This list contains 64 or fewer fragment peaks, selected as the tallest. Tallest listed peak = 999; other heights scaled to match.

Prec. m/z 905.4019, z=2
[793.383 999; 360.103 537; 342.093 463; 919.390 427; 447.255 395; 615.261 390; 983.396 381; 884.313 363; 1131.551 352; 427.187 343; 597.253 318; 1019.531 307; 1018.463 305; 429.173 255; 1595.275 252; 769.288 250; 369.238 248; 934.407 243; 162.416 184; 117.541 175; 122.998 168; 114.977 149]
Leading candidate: EDDIAALVVDNGSGM(ox)C(cam)K - 0.90
Molecular formula: C72H120N20O30S2
Error: -1.6 ppm
Matched intensity: 50%
Bonds covered: 5 of 16
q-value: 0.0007
Source protein: Actin, cytoplasmic 1 (actb, O93400)
Residues: 2-18
Taxon: Xenopus laevis
Order taken from the database: E1-D3, I4-A6, L7-V8, N11-K17
What each peak is: 342.093 (b3-H2O), 360.103 (b3), 597.253 (b6-H2O), 615.261 (b6), 769.288 (y7), 884.313 (y8), 919.390 (y9-CH4SO), 983.396 (y9), 1018.463 (y10-CH4SO), 1131.551 (y11-CH4SO)

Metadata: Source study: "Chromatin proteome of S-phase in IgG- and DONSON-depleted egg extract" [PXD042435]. Sample: Xenopus laevis. Enzyme used for proteolysis: trypsin. Measured on Orbitrap Fusion Lumos.